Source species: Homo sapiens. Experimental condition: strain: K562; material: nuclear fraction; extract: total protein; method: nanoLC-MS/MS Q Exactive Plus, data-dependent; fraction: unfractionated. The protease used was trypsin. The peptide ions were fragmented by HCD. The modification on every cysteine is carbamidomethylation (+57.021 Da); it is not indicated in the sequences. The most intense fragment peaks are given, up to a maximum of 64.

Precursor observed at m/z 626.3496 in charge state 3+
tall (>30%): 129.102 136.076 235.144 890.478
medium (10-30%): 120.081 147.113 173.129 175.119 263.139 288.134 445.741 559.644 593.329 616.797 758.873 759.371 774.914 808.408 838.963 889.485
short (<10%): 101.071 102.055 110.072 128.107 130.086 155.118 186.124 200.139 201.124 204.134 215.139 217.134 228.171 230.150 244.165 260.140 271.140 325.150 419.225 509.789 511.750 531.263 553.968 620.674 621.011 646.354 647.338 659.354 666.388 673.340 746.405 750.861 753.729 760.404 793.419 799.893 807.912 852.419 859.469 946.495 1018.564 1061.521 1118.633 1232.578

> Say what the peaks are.
147.113 [y1 +K] | 204.134 [y2 +G] | 419.225 [y4 +SQ] | 646.354 [y6 +NL] | 793.419 [y7 +F] | 890.478 [y8 +P] | 445.741 [y8^2] | 1018.564 [y9 +K] | 509.789 [y9^2] | 666.388 [y12^2 +TIV] | 746.405 [y13^2 +C] | 774.914 [y14^2 +G] | 838.963 [y15^2 +K] | 559.644 [y15^3] | 889.485 [y16^2 +T] | 593.329 [y16^3] | 201.124 [b2 +VT] | 760.404 [b7] | 859.469 [b8 +V] | 129.102 [y1-18] | 130.086 [y1-17] | 186.124 [y2-18] | 173.129 [a2] | 620.674 [precursor-17^3] | 101.071 [Q immonium] | 120.081 [F immonium] | 621.011 [precursor-17^3 13C]

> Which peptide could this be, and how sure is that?
VTKGCTIVKPFNLSQGK (confidence 99%)